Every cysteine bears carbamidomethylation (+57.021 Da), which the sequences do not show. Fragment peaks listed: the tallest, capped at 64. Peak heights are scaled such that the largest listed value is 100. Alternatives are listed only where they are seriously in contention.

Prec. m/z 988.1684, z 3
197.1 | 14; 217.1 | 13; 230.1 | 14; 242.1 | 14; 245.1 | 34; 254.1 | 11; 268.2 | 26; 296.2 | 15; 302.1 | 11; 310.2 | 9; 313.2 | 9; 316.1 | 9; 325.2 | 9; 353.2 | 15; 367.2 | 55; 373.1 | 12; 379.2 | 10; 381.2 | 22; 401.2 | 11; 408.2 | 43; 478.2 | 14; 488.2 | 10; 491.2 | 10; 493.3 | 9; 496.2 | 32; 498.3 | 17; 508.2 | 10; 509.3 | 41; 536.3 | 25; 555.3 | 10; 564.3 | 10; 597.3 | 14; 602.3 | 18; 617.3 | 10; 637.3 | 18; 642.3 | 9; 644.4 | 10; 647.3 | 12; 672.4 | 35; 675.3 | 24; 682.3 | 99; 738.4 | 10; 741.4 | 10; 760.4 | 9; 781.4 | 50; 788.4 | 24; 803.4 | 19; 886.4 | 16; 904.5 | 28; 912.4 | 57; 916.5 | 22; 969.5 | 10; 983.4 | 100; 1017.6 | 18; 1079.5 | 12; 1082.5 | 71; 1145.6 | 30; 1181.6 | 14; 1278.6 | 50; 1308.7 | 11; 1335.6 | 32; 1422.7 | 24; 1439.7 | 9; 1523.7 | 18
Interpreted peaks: 310.2 y2; 367.2 y3; 496.2 y4; 682.3 y5; 781.4 y6; 912.4 y7; 983.4 y8; 1082.5 y9; 1181.6 y10; 1278.6 y11; 1335.6 y12; 1523.7 y14; 230.1 b2; 637.3 b5; 904.5 b8; 1017.6 b9; 509.3 b9++; 1145.6 b10; 1308.7 b11; 1439.7 b12; 478.2 y4-H2O; 886.4 b8-H2O; 1422.7 y13 or b12-NH3
First choice: TKPFYPGLLQYMTSGPVVAMVWEGYK (confidence 99%)
Modifications: none
Molecular formula: C141H208N30O36S2
Explained intensity: 56%
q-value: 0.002
Source protein: Nucleoside diphosphate kinase (NME4, A0A671W9T0)
Residues: 97-122
Protein's organism: Sparus aurata
Neutral mass: 2961.483 Da
Order taken from the database: T1-K2, P3-Y5, P6-L8, T13-S14, Y25-K26

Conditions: Sample organism: Sparus aurata. The sample: material: liver (pool of three fish); time: t0 (start, 18 °C); medium: experimental feed formulation; setting: recirculating aquaculture system tanks; extract: urea/thiourea/CHAPS protein extract, filter-aided tryptic digest. Cleavage enzyme: trypsin. Instrument for these spectra: Q-Tof Ultima. Expect fragment mass errors of up to 0.5 m/z.